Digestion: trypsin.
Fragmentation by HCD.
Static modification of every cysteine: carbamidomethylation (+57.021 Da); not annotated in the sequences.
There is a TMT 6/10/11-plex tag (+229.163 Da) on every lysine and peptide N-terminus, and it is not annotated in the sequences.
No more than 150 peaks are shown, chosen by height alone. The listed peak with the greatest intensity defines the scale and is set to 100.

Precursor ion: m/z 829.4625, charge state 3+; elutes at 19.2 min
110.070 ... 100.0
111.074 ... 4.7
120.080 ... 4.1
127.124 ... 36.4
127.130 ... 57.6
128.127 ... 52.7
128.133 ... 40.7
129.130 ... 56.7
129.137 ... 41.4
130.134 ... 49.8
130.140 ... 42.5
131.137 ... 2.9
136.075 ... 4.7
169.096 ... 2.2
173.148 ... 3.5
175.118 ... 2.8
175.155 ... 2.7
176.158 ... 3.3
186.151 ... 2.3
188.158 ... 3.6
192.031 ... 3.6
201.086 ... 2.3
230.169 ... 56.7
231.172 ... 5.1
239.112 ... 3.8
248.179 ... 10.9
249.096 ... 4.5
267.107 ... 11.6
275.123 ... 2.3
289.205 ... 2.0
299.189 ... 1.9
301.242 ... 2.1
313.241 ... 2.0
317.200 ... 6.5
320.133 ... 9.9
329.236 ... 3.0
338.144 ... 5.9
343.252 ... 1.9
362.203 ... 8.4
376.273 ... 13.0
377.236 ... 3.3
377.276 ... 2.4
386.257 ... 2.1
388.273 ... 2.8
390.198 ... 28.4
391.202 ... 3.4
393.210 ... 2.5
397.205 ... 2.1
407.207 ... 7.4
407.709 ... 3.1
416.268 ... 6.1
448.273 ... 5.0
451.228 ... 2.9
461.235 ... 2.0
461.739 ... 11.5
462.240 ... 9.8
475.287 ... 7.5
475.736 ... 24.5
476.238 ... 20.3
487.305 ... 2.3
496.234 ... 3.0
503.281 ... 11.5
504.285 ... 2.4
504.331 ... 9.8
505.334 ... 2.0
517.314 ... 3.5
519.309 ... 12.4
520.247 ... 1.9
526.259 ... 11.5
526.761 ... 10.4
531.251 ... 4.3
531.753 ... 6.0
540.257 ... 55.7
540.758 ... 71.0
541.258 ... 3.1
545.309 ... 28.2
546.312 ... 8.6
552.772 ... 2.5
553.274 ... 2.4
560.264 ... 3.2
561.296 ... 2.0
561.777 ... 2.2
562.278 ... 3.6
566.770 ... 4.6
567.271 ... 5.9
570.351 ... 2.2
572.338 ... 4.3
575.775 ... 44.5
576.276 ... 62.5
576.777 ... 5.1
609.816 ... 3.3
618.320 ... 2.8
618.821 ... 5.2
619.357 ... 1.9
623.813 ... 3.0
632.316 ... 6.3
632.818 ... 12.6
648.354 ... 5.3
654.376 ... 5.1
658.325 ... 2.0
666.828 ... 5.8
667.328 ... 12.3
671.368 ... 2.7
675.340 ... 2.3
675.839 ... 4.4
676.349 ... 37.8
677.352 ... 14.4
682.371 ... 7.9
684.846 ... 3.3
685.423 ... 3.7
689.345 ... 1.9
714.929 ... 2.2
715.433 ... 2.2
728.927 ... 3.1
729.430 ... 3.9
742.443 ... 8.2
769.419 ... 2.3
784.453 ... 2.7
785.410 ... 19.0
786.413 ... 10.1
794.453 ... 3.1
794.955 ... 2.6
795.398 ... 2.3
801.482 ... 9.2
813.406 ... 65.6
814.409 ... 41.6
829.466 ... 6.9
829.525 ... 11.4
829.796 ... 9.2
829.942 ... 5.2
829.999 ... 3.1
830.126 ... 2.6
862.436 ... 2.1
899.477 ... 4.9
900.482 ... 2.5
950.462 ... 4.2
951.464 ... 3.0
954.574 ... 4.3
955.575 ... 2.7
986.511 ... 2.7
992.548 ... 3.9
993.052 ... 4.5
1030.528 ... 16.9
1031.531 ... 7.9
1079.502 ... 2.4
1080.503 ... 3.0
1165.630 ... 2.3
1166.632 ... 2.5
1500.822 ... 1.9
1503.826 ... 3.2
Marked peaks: 127.124 reporter ion, 127.130 reporter ion, 128.127 reporter ion, 128.133 reporter ion, 129.130 reporter ion, 129.137 reporter ion, 130.134 reporter ion, 130.140 reporter ion, 131.137 reporter ion, 230.169 tag ion, 231.172 tag ion isotope, 362.203 a1, 376.273 y1, 377.276 y1 isotope, 390.198 b1, 391.202 b1 isotope, 475.287 a2, 487.305 y2-NH3, 503.281 b2, 504.285 b2 isotope, 504.331 y2, 505.334 y2 isotope, 572.338 a3, 619.357 y3, 671.368 b4, 728.927 b9++, 729.430 b9++ isotope, 784.453 b5, 794.453 y10++, 794.955 y10++ isotope, 829.466 precursor+++, 829.796 precursor+++ isotope, 830.126 precursor+++ 2nd isotope, 862.436 y5, 899.477 b6, 900.482 b6 isotope, 986.511 b7, 992.548 y14++, 993.052 y14++ isotope, 1030.528 y7, 1031.531 y7 isotope
Leading candidate: CIPALDSLKPANEDQK
ID confidence: 90%
Mods: only the fixed ones; Calculated mass: 2485.3819 Da; Backbone bonds with an ion: 11 of 15; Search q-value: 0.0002; Precursor neutral mass: 2485.366 Da